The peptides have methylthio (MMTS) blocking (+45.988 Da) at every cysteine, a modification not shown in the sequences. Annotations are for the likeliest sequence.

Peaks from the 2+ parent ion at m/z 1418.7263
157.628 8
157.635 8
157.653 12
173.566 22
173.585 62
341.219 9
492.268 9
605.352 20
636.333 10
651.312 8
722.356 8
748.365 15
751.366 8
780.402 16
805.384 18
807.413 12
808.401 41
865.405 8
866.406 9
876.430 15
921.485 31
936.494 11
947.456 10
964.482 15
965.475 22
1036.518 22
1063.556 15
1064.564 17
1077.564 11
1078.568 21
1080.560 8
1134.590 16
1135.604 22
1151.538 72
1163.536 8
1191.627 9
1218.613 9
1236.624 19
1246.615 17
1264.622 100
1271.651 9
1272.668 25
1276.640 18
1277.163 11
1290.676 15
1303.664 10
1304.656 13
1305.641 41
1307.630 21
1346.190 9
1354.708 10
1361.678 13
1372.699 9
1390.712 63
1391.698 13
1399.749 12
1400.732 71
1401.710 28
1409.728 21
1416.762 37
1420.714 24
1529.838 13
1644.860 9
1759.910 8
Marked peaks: y4 = 492.27, y5 +L = 605.35, y7 +SD = 807.41, y10 +SAL = 1078.57, y11 +L = 1191.63, y14 +PGA = 1416.76, y15 +L = 1529.84, y16 +D = 1644.86, y17 +D = 1759.91, b11 = 964.48, b12 +L = 1077.56, b14 +DD = 1307.63, b15 +L = 1420.71, b27^2 = 1277.16, y14-NH3 = 1399.75, a11 = 936.49, parent-H2O^2 = 1409.73
Matches:
1. VADALASAAGHLDDLPGALSALSDLHAHK, probability 90%
Mods: none; Elemental formula: C123H198N36O41; Precursor mass error: -4.7 ppm; Matched intensity: 21%; Bond coverage: 11 of 28; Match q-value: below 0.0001; Taxon: Mus musculus

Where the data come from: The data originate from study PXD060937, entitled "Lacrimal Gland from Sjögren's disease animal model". Sample origin: Mus musculus. Sample details: material: lacrimal gland; strain: BALB/c; health: healthy control; time: 38 weeks of age; extract: urea lysate, S-Trap tryptic digest. Peptides were generated by digestion with trypsin. Measured on Orbitrap Fusion ETD (HCD).